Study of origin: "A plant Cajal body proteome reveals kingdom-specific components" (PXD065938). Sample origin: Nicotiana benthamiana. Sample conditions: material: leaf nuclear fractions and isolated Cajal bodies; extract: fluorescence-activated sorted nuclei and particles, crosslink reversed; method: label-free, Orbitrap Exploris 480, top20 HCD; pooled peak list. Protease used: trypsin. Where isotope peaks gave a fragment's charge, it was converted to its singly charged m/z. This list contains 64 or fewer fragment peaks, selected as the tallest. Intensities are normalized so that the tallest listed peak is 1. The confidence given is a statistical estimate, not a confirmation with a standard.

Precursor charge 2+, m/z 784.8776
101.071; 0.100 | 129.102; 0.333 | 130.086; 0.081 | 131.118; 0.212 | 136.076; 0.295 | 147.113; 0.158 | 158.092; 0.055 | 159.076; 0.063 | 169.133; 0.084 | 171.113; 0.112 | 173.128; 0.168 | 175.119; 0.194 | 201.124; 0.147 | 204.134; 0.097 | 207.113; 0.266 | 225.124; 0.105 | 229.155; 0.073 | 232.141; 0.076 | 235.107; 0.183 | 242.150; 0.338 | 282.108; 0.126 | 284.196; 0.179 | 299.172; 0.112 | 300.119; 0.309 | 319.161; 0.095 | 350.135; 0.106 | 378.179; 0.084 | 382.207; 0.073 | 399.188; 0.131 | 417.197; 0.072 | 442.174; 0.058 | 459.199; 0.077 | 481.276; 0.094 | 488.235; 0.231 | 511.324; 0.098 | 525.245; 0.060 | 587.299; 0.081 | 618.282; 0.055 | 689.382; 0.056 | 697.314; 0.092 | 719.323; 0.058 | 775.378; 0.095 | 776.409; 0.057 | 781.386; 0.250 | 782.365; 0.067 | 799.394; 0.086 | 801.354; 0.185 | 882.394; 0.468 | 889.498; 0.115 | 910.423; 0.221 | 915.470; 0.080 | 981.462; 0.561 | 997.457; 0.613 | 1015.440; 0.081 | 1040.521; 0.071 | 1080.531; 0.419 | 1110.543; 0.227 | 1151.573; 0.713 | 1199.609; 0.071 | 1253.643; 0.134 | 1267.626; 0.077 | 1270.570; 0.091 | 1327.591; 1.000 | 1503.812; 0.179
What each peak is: 101.071: immonium Q, 136.076: immonium Y, 158.092: y1-NH3+, 175.119: y1+, 225.124: b2-NH3+, 232.141: y2+, 242.150: b2+, 299.172: b3+, 378.179: y3-NH3+, 442.174: b4-NH3+, 459.199: b4+, 719.323: y13-H2O++, 781.386: y7+, 910.423: y8+, 997.457: y9+, 1110.543: y10+, 1270.570: y11+, 1327.591: y12+
ID: LQGC[+57.0215]LSEGSELYGR (0.90)
PTMs: carbamidomethylation on C4
Formula: C65H105N19O24S
Calculated monoisotopic mass: 1567.7301 Da
Explained intensity: 35%
Protein: DDT domain-containing protein DDB_G0282237 (LOC104214605, A0A1U7VL78)
Order not shown by the fragments: L1-Q2, G8-Y12